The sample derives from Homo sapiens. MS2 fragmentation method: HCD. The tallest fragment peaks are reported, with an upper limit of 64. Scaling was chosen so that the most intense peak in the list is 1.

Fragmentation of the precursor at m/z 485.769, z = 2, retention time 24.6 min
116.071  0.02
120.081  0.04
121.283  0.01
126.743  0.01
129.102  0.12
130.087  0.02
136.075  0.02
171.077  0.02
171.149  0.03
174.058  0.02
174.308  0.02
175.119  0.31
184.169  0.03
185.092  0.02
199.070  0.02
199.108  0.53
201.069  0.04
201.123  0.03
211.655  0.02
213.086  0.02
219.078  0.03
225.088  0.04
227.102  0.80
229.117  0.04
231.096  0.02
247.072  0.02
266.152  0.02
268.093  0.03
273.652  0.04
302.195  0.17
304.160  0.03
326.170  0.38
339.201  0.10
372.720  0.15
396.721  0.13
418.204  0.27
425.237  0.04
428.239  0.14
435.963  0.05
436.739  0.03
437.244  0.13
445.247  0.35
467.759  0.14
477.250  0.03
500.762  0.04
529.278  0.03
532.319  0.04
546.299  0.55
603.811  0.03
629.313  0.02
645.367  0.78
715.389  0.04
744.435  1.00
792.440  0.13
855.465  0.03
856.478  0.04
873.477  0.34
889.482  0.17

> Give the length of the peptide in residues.
8 residues in total.

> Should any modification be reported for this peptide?
Negative.

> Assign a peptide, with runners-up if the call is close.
{"PEVVKNER": "99%"}

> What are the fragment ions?
175.119	y1
304.160	y2
418.204	y3
546.299	y4
273.652	y4 2+
645.367	y5
744.435	y6
372.720	y6 2+
873.477	y7
437.244	y7 2+
227.102	b2
326.170	b3
425.237	b4
529.278	y4-NH3
855.465	y7-H2O
428.239	y7-H2O 2+
199.108	a2
201.123	internal-EV-CO
229.117	internal-EV

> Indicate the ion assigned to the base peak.
m/z 744.435 = y6; the last 6 residues (VVKNER), charge 1+.

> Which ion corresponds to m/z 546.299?
That's y4 at m/z 546.299, in other words the last 4 residues (KNER), charge 1+.

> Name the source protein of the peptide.
G protein-coupled receptor kinase 6 (GRK6, P43250), residues 354 to 361.

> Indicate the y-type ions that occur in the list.
y1, y2, y3, y4, y5, y6 and y7.